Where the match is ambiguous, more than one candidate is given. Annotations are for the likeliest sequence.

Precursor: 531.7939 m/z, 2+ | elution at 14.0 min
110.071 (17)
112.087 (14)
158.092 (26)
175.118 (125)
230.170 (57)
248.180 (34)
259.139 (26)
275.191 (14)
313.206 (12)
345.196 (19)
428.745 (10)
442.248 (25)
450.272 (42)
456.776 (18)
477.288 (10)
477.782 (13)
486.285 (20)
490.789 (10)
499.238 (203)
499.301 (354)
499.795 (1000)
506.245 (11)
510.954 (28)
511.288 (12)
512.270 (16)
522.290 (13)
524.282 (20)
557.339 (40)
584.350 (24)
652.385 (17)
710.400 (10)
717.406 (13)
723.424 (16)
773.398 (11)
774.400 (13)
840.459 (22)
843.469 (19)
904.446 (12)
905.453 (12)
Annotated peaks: 175.118 (y1 +R), 557.339 (y5), 506.245 (b2 +(+229.16)-M(+15.99)E), 158.092 (y1-NH3), 259.139 (y2-NH3), 442.248 (b2-CH4SO), 652.385 (b4-CH4SO), 723.424 (b5-CH4SO), 499.795 (p-CH4SO++), 112.087 (R-NH3 immonium), 230.170 (cleaved tag)
Interpretation: (+229.16)-M(+15.99)EPLATR
ID confidence: very likely
Monoisotopic mass: 1061.5742 Da
Precursor error: -0.9 ppm
Intensity explained: 57%
Bond coverage: 2 of 6
Order taken from the database: M1-E2, P3-T6

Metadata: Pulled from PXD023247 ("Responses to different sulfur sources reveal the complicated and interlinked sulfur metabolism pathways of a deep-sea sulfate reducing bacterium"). The sample derives from Oceanidesulfovibrio marinus. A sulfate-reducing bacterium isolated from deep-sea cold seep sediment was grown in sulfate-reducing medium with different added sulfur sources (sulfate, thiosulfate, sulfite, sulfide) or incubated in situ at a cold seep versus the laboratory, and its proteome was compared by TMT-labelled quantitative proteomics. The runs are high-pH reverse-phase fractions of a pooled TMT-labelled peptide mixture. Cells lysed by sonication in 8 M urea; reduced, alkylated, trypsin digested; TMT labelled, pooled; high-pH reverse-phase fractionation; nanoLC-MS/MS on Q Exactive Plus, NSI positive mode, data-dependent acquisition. Recorded for this sample: run type: fraction series; strain: CS1; material: cells. The proteins had been digested by trypsin. Which instrument and fragmentation? Q Exactive Plus and HCD.